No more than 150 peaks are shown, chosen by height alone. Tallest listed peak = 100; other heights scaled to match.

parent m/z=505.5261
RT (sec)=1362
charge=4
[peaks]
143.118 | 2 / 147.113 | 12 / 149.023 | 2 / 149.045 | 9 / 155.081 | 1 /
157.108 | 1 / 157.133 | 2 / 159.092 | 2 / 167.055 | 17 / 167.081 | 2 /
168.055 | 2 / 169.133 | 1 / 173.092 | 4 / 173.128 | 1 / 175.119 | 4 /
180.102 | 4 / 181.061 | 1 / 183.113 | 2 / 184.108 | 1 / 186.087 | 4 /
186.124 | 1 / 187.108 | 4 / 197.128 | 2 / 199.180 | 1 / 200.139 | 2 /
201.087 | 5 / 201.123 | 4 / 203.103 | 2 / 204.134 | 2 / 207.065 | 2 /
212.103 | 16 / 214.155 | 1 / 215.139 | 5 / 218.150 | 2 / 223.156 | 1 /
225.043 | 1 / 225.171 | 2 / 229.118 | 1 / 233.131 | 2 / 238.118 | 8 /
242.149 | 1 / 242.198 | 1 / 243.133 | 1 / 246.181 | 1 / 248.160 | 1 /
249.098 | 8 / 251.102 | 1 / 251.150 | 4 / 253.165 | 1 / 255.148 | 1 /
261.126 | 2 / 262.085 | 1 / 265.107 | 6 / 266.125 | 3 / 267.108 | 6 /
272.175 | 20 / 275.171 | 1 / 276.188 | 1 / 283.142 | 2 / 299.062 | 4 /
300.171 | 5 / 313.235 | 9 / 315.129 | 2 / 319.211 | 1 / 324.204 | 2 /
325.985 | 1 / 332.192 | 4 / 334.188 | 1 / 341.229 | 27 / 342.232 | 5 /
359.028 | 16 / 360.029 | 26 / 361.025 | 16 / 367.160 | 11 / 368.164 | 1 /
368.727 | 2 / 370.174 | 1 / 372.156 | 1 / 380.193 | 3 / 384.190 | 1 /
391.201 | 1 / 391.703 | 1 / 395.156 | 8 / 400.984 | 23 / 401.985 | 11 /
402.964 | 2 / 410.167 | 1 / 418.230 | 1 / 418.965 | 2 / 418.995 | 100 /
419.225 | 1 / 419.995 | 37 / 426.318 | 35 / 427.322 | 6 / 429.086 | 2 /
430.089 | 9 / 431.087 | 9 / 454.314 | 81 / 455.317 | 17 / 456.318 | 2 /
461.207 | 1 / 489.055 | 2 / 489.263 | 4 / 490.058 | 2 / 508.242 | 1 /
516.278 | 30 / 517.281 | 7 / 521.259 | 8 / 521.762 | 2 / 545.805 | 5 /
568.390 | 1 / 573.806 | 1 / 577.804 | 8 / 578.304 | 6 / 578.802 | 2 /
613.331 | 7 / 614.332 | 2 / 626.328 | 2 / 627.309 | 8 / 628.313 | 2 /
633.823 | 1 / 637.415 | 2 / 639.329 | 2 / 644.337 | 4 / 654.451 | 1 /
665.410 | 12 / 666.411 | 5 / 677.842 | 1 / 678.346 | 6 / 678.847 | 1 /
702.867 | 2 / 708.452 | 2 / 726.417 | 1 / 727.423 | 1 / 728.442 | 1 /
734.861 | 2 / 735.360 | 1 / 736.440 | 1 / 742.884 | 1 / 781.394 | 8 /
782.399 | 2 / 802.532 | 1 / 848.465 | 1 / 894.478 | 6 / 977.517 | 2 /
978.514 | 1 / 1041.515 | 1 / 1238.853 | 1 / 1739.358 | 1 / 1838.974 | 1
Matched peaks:
454.31: b4
426.32: a4
516.28: y6
341.23: b3
455.32: b4 13C
665.41: b6
147.11: y1
313.24: a3
781.39: y8
521.26: y10^2+
627.31: y7-NH3
577.80: y11^2+
517.28: y6 13C
427.32: a4 13C
578.30: y11^2+ 13C
894.48: y9
666.41: b6 13C
545.81: y11-CH4SO^2+
342.23: b3 13C
332.19: y4
644.34: y7
489.26: y10-CH4SO^2+
186.09: int(GGA)
201.12: y2-NH3
977.52: y10-CH4SO
315.13: int(NAE)
521.76: y10^2+ 13C
702.87: y14-CH4SO^2+
283.14: int(PNA)
456.32: b4 13C2
782.40: y8 13C
218.15: y2
324.20: b3-NH3
628.31: y7-NH3 13C
626.33: y7-H2O
708.45: a7
200.14: y2-H2O
734.86: y14^2+
578.80: y11^2+ 13C2
637.42: a6
368.73: b7^2+
275.17: y3
419.23: y5
677.84: y13^2+
735.36: y14^2+ 13C
978.51: y10-CH4SO 13C
1041.52: y10
370.17: int(QPSG)
848.47: b8-NH3
276.19: b5^2+
736.44: b7
461.21: int(AEIM[+15.9949])
391.20: y8^2+
242.20: a2
253.17: b2-NH3
Interpretation: RLALPNAEIM[+15.9949]IHQPSGGAK (near certain)
Calculated monoisotopic mass: 2018.0731 Da; Precursor mass error: +1.1 ppm; Matched intensity: 42%; Bond coverage: 16 of 18; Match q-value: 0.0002; Protein's organism: Roseburia intestinalis; Neutral mass: 2018.075 Da

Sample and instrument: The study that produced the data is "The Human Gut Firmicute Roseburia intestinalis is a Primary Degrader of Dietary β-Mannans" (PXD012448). Derived from Roseburia intestinalis L1-82. Sample conditions: strain: L1-82; genome: PRJNA30005; medium: YCFA with 0.5% acetylated galactoglucomannan; time: mid-exponential phase. Proteolytic enzyme: trypsin. Fragmentation was carried out by HCD, with Q Exactive as the instrument.